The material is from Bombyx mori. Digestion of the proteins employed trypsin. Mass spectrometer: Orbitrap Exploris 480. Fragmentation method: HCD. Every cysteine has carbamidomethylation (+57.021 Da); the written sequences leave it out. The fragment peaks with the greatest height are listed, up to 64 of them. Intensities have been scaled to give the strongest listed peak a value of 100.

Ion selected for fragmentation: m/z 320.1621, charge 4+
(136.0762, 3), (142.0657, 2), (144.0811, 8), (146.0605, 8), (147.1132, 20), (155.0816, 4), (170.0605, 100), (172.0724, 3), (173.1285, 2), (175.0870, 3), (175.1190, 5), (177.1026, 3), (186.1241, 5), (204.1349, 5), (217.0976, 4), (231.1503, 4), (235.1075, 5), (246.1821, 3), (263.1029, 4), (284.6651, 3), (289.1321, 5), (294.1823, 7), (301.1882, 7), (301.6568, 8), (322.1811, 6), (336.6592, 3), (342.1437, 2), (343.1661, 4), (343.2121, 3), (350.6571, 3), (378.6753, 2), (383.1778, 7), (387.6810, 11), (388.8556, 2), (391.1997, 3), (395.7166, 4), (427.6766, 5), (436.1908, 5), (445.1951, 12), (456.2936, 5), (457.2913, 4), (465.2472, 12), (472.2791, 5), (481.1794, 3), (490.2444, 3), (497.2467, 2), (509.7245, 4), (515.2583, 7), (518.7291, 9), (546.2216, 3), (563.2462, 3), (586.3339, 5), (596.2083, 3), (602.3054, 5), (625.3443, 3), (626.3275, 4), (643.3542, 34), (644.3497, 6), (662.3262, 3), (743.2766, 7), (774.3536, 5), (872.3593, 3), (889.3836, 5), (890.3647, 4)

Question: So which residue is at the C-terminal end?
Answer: Lysine, K.

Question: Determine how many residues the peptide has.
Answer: A total of 11 residues.

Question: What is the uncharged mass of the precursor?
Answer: 1276.619 Da, calculated as (m/z − 1.00728) × 4.

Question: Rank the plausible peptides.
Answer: LKFDGDHGNFK
Posterior probability: 0.99
Competing matches: nothing close

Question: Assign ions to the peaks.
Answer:
mz,ion
147.11,y1
294.18,y2
465.25,y4
602.31,y5
301.66,y5(2+)
774.35,y7
387.68,y7(2+)
889.38,y8
445.20,y8(2+)
518.73,y9(2+)
388.86,y10(3+)
391.20,y3-NH3
350.66,y6-NH3(2+)
378.68,y7-H2O(2+)
872.36,y8-NH3
436.19,y8-H2O(2+)
509.72,y9-H2O(2+)
186.12,b3-H2O(2+)